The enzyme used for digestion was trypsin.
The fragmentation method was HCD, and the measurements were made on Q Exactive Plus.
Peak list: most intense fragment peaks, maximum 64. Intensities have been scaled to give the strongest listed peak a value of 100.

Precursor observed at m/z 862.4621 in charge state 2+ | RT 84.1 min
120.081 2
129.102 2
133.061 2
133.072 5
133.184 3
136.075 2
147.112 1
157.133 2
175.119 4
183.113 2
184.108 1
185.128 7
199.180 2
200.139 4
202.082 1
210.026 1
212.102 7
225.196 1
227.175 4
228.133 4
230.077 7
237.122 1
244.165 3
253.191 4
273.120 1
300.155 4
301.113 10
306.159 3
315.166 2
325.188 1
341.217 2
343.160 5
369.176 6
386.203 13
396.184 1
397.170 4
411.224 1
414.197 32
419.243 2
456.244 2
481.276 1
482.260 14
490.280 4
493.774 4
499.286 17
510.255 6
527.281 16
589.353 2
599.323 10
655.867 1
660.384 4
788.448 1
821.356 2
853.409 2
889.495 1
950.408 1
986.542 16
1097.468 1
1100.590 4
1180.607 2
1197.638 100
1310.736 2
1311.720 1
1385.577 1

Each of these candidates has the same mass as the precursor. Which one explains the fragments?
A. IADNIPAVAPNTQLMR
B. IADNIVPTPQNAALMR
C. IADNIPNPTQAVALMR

C fits best.

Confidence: 0.99
Peak identities:
157.13,a2+
175.12,y1+
184.11,int. PN-CO
185.13,b2+
200.14,int. NI-CO
202.08,int. DN-CO
212.10,int. PN
228.13,int. NI
230.08,int. DN
300.16,b3+
301.11,int. ADN
306.16,y2+
325.19,int. NIP
343.16,int. DNI
386.20,a4+
396.18,b4-H2O+
397.17,b4-NH3+
414.20,b4+
419.24,y3+
490.28,y4+
493.77,y9++
499.29,a5+
510.26,b5-NH3+
527.28,b5+
589.35,y5+
599.32,y11++
655.87,y12++
660.38,y6+
788.45,y7+
889.50,y8+
986.54,y9+
1100.59,y10+
1180.61,y11-NH3+
1197.64,y11+
1310.74,y12+